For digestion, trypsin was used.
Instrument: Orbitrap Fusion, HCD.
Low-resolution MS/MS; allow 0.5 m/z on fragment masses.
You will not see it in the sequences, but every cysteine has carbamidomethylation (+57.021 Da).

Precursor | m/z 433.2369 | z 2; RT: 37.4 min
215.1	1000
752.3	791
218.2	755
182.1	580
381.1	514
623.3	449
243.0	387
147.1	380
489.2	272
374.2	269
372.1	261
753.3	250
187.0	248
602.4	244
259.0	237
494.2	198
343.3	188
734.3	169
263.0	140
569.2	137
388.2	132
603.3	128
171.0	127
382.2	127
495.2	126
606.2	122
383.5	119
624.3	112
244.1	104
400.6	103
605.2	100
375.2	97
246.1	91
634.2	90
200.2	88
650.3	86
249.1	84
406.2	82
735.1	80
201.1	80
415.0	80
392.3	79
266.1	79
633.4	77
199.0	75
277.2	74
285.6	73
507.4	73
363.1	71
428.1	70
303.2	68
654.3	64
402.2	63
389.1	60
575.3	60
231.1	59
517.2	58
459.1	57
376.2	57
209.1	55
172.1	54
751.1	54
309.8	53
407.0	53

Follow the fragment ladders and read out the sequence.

Precursor record: m/z 433.2369 | charge 2+ | neutral mass 864.459 Da.

The y series goes from the C-terminus, and its starting value is water plus a proton (19.018):
y1 147.1: +128.1 = K/Q
y2 218.2: +71.1 = A
y3 381.1: +162.9 = Y
y4 494.2: +113.1 = L/I
y5 623.3: +129.1 = E
y6 752.3: +129.0 = E
The last y ion falls 113.2 short of MH+, which corresponds to L/I

Starting from a proton (1.007), the b series reads from the N-terminus:
b2 243.0: +242.0 = a gap that could be E + L/I, or K/Q + N
b3 372.1: +129.1 = E

IEELYAK matches; calculated mass 864.459 Da. The ladders do not distinguish L from I or K from Q.

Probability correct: 99%
Peak assignments: 147.1 is y1+; 218.2 is y2+; 381.1 is y3+; 494.2 is y4+; 623.3 is y5+; 752.3 is y6+; 243.0 is b2+; 372.1 is b3+; 363.1 is y3-H2O+; 605.2 is y5-H2O+; 734.3 is y6-H2O+; 215.1 is a2+; 382.2 is y3+ isotope; 624.3 is y5+ isotope; 735.1 is y6-H2O+ isotope; 753.3 is y6+ isotope